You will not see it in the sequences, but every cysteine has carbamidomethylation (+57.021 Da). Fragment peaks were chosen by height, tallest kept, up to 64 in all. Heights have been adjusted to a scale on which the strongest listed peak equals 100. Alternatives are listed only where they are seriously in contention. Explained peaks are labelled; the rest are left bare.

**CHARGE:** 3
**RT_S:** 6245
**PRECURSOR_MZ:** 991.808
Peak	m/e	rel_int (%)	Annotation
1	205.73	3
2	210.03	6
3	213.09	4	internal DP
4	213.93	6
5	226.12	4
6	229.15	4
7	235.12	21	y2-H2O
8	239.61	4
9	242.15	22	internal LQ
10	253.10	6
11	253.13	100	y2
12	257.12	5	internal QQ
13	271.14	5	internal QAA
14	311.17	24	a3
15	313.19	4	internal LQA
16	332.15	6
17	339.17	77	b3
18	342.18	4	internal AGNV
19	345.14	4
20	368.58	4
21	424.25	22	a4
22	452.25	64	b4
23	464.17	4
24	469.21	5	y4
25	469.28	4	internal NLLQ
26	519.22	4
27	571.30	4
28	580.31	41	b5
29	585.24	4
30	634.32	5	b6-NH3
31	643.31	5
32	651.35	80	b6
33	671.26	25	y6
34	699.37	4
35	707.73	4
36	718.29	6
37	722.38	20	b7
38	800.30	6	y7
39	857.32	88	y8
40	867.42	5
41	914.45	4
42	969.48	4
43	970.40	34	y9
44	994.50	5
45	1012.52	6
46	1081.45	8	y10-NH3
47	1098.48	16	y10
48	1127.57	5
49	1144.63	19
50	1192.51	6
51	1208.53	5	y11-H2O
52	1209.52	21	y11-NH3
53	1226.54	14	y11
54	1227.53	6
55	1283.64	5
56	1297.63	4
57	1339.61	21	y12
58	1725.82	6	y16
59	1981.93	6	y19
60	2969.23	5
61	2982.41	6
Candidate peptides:
1. [Gln->pyro-Glu]-QNLLQAAGNVGQASGELLQQIGESDTDPH: 99%
Elemental formula: C124H197N37O48; Bonds covered: 16 of 28; Protein: Talin-1 (TLN1, Q9Y490); Protein's organism: Homo sapiens

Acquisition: Source organism: Homo sapiens. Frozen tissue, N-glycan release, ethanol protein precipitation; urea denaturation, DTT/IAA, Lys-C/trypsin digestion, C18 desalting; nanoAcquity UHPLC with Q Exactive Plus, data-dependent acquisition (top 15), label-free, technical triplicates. The sample: material: lung tissue; clinical group: lung adenocarcinoma tumor; method: nanoLC-MS/MS, Q Exactive Plus, data-dependent, label-free. Fragmentation = HCD.